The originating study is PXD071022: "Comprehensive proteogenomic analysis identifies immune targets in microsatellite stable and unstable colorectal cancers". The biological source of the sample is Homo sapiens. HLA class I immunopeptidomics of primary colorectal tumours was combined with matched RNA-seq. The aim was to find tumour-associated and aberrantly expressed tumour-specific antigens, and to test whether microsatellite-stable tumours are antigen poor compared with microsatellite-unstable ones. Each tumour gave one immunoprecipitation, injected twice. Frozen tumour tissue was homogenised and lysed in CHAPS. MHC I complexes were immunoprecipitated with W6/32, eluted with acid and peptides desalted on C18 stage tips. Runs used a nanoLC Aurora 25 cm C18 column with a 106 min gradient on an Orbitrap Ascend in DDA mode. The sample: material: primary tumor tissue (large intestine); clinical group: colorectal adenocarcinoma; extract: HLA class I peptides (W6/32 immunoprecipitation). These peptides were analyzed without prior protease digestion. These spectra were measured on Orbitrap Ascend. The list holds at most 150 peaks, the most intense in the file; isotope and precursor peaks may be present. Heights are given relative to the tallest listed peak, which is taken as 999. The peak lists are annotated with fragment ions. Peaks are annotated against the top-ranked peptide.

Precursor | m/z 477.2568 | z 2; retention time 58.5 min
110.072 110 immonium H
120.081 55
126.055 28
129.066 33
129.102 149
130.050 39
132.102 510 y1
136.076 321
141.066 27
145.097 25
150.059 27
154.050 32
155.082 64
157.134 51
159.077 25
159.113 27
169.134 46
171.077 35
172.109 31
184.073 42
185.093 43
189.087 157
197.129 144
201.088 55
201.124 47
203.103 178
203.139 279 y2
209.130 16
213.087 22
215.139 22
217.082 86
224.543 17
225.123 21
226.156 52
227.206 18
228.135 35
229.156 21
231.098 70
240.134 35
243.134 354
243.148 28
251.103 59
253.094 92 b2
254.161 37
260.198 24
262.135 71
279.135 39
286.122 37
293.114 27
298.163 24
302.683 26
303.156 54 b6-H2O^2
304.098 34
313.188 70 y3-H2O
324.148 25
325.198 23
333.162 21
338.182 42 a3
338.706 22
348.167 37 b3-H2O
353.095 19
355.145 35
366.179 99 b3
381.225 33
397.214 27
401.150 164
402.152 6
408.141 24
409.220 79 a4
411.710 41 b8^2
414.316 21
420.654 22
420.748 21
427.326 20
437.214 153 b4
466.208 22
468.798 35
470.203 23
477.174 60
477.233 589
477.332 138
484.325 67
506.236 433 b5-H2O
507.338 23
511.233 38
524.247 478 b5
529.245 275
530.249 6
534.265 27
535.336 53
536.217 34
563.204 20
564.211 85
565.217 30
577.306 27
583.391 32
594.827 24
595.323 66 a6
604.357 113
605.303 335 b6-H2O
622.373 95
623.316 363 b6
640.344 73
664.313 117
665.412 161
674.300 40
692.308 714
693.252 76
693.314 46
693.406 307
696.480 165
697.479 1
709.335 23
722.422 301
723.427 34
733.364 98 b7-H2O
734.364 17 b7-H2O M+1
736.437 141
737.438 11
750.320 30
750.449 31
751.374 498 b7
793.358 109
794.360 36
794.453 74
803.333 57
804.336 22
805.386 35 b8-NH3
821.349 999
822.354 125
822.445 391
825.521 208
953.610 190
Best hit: HDLASVQAL
Posterior probability: 99%
Mods: none
Molecular formula: C41H68N12O14
Mass error: +1.3 ppm
Matched intensity: 29%
Backbone bonds with an ion: 7 of 8
From protein: Spectrin alpha chain, non-erythrocytic 1 (SPTAN1, Q13813)
Protein's organism: Homo sapiens
Observed mass: 952.499 Da